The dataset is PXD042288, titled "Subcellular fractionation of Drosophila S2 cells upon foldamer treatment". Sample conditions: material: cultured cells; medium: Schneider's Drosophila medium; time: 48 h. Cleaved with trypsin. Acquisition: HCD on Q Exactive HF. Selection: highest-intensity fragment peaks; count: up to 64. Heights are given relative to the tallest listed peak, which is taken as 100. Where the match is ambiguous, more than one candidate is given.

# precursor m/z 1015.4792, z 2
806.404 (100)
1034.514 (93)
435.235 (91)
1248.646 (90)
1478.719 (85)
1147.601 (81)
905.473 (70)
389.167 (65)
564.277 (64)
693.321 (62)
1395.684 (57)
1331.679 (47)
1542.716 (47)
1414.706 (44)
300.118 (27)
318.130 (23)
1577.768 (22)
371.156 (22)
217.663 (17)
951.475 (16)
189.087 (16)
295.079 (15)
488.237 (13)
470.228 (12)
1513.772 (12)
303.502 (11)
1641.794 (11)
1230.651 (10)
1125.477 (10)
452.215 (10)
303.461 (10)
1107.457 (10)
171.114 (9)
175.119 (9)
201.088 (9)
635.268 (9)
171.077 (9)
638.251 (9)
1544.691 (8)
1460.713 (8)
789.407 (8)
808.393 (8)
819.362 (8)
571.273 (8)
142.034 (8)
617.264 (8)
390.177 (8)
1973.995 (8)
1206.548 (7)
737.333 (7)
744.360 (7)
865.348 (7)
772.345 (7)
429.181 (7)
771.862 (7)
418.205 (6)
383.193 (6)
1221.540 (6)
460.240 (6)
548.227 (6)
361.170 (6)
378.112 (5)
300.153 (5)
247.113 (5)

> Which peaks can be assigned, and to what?
171.08 b2-H2O
171.11 internal AV
175.12 y1
189.09 b2
201.09 internal EA
247.11 internal VM[Oxidation]
295.08 internal M[Oxidation]M[Oxidation]
300.12 b3-H2O
300.15 internal EAV
318.13 b3
361.17 a4
371.16 b4-H2O
389.17 b4
418.21 y3-NH3
435.24 y3
460.24 a5
470.23 b5-H2O
488.24 b5
564.28 y4
571.27 b6-CH4SO
617.26 b6-H2O
635.27 b6
693.32 y5
771.86 y12²⁺
806.40 y6
865.35 b8-H2O
905.47 y7
1034.51 y8
1125.48 b10
1147.60 y9
1206.55 b11-H2O
1248.65 y10
1331.68 y11-CH4SO
1395.68 y11
1478.72 y12-CH4SO
1542.72 y12
1641.79 y13

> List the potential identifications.
STEAVM[Oxidation]M[Oxidation]TLEVLEEPYR (prob. 0.99)

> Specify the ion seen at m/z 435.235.
m/z 435.235 represents y3, namely the last 3 residues (PYR), charge 1+.

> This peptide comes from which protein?
26S proteasome non-ATPase regulatory subunit 2 (Rpn1, Q9VW54), residues 573 to 589.